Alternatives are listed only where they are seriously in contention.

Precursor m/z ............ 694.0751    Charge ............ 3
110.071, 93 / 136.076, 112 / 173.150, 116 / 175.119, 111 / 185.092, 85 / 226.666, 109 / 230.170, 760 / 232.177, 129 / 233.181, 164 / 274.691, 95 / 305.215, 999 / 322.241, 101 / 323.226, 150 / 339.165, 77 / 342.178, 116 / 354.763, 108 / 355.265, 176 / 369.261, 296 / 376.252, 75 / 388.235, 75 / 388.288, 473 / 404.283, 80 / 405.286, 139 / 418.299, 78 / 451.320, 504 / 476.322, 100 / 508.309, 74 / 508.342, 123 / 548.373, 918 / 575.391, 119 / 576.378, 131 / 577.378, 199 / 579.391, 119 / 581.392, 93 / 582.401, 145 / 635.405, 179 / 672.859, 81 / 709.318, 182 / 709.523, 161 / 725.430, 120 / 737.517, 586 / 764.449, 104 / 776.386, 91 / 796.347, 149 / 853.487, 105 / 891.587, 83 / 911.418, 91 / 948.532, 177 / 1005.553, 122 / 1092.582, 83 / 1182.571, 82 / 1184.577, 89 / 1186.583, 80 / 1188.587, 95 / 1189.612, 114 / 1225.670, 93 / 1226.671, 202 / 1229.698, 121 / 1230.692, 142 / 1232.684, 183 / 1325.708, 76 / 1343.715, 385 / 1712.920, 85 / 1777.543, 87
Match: (tmtpro)-K(tmtpro)PGPSGPSESPK(tmtpro) (confidence 99%)
Modified residues: a TMTpro tag on the N-terminus, a TMTpro tag on K1 and a TMTpro tag on K12
Elemental formula: C74[13C]21H157N17[15N]6O27
Precursor mass error: -5.3 ppm
Explained intensity: 43%
Cleavages seen: 9 of 11
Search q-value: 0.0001
Protein match: Chromosome alignment-maintaining phosphoprotein 1 (CHAMP1, Q96JM3)
Identified fragments: 274.691 = y2++ | 305.215 = tag ion | 339.165 = internal-PGPS | 369.261 = b1++ | 451.320 = y1+ | 548.373 = y2+ | 635.405 = y3+ | 709.523 = a1+ | 737.517 = b1+ | 764.449 = y4+ | 891.587 = b3+ | 948.532 = y6+ | 1005.553 = y7+ | 1092.582 = y8+ | 1325.708 = y11-H2O+ | 1343.715 = y11+

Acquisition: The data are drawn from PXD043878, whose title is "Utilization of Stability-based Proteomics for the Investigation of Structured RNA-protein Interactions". The sample was sourced from Homo sapiens. Sample conditions: strain: LNCaP; material: nuclear lysate. Protein cleavage by trypsin. Peptides were fragmented with HCD and the spectra were recorded on Orbitrap Exploris 480.